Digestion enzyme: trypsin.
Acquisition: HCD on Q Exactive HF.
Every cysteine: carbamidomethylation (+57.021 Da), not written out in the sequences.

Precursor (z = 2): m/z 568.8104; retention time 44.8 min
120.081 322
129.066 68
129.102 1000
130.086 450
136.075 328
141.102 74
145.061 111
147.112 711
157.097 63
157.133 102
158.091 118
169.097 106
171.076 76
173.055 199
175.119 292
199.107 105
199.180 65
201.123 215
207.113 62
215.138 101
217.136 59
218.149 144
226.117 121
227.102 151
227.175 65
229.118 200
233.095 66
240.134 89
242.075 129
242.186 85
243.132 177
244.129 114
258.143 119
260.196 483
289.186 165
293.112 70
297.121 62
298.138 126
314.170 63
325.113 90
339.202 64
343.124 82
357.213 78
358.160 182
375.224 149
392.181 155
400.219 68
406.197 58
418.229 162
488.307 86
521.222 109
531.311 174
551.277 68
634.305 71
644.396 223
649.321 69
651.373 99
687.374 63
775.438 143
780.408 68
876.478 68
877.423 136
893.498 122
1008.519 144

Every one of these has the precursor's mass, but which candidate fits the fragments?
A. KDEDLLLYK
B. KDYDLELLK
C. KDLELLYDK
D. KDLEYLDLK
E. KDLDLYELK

Candidate D.

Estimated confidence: near certain, 99%
Peaks accounted for: 129.10 y1-H2O; 130.09 y1-NH3; 136.08 immonium Y; 147.11 y1; 226.12 b2-H2O; 227.10 b2-NH3; 242.19 y2-H2O; 244.13 b2; 260.20 y2; 339.20 b3-H2O; 357.21 b3; 358.16 int. DLE; 375.22 y3; 392.18 int. YLD; 406.20 int. LEY; 488.31 y4; 521.22 int. DLEY; 649.32 b5; 651.37 y5; 780.41 y6; 876.48 y7-NH3; 877.42 b7; 893.50 y7; 1008.52 y8
Another precursor seems to contribute: DGSTMLIEAAK/2 at m/z 568.28, with 173.06 b2; 218.15 y2; 289.19 y3; 418.23 y4; 531.31 y5; 644.40 y6; 775.44 y7